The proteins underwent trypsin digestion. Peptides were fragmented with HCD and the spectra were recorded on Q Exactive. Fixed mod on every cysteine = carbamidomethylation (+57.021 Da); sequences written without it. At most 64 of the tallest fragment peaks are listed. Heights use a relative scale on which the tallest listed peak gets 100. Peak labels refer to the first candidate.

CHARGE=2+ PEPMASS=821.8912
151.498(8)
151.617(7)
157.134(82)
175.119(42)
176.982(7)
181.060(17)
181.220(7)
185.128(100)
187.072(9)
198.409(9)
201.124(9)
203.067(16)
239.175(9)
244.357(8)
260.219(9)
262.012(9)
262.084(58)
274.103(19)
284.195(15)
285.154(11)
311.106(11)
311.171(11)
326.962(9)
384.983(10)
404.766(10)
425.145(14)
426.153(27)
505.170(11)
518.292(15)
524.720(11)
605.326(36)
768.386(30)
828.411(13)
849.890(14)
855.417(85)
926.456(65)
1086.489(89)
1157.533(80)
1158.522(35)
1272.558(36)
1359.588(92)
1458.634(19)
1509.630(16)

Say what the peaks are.
157.134 a(2)+; 175.119 y(1)+; 185.128 b(2)+; 187.072 internal DA; 203.067 internal SD; 274.103 internal SDA; 284.195 b(3)+; 518.292 y(4)+; 605.326 y(5)+; 768.386 y(6)+; 855.417 y(7)+; 926.456 y(8)+; 1086.489 y(9)+; 1157.533 y(10)+; 1272.558 y(11)+; 1359.588 y(12)+; 1458.634 y(13)+

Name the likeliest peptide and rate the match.
AIVSDACASYSTLER (confident)